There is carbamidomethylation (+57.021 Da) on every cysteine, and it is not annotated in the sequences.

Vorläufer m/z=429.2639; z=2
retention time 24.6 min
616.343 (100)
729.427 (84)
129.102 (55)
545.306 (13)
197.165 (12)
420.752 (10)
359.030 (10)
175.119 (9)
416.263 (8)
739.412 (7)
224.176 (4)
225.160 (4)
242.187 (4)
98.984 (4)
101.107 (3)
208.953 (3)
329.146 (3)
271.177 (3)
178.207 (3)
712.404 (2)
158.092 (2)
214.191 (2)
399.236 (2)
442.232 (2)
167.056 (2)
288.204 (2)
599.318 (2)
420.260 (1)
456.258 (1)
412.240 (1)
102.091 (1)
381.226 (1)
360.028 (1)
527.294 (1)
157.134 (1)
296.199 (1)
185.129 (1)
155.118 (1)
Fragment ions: 175.119 y1+ +R, 288.204 y2+ +L, 416.263 y3+ +Q, 545.306 y4+ +E, 616.343 y5+ +A, 729.427 y6+ +L, 242.187 b2+ +KL, 158.092 y1-NH3+, 271.177 y2-NH3+, 399.236 y3-NH3+, 527.294 y4-H2O+, 599.318 y5-NH3+, 712.404 y6-NH3+, 224.176 b2-H2O+, 225.160 b2-NH3+, 296.199 b3-NH3+, 101.107 a1+, 214.191 a2+, 420.260 precursor-H2O++, 420.752 precursor-NH3++, 157.134 internal LA-CO, 185.129 internal LA, 329.146 internal AEQ, 442.232 internal LAEQ
Rank 1: KLAEQLR
Chance of being right: 99%
Alternatives: -
Elemental formula: C37H68N12O11
Monoisotopic mass: 856.5131 Da
Precursor mass error: +0.2 ppm
Matched intensity: 72%
Neutral mass: 856.513 Da

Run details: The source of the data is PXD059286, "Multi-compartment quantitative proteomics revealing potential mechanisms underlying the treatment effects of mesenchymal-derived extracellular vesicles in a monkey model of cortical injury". The sample under study is from Macaca mulatta. Sample details: material: depleted plasma; health: cortical injury of primary motor cortex; time: 14 days after injury (before second infusion). Enzyme: trypsin. Fragmentation by HCD; spectra measured on Orbitrap Fusion Lumos.